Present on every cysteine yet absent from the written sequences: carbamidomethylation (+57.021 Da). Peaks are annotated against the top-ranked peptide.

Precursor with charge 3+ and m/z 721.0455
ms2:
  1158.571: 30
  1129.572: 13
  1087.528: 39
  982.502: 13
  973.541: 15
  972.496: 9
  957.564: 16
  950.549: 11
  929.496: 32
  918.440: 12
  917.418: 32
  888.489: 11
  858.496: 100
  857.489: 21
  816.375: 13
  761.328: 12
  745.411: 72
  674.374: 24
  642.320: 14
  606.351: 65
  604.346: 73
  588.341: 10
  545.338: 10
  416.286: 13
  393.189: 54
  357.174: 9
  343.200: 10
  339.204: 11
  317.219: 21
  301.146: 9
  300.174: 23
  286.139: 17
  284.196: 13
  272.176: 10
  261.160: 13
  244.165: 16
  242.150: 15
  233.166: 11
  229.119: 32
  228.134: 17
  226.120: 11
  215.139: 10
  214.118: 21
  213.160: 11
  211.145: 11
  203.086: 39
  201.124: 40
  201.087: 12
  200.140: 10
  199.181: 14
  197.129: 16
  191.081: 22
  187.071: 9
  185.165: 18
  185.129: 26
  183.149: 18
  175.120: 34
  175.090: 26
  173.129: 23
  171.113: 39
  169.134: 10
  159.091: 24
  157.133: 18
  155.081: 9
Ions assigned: 317.219 -> y(3) | 416.286 -> y(4) | 674.374 -> y(6) | 745.411 -> y(7) | 858.496 -> y(8) | 957.564 -> y(9) | 203.086 -> b(2) | 761.328 -> b(8) | 175.090 -> a(2) | 284.196 -> int VIA | 286.139 -> int LGD | 343.200 -> int ALTG
Match: AMLGDMAALTGATVIAEEVGLK
ID confidence: highly likely
Molecular formula: C93H161N23O31S2
Calculated mass: 2160.1170 Da
Error: -1.1 ppm
Intensity explained: 26%
Bonds covered: 8 of 21
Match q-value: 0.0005
Protein: Chaperonin GroEL (groL2, A0ABY3Z609)
Protein positions: 287-308

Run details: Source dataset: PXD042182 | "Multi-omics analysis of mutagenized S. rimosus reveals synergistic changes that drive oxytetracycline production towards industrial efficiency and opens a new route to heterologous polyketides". The origin of the sample is Streptomyces rimosus subsp. rimosus. Sample conditions: material: cells. Enzymatic digestion was performed using trypsin. The mass spectrometer was Q Exactive HF. Charge deconvolution was applied to those fragments whose charge was readable.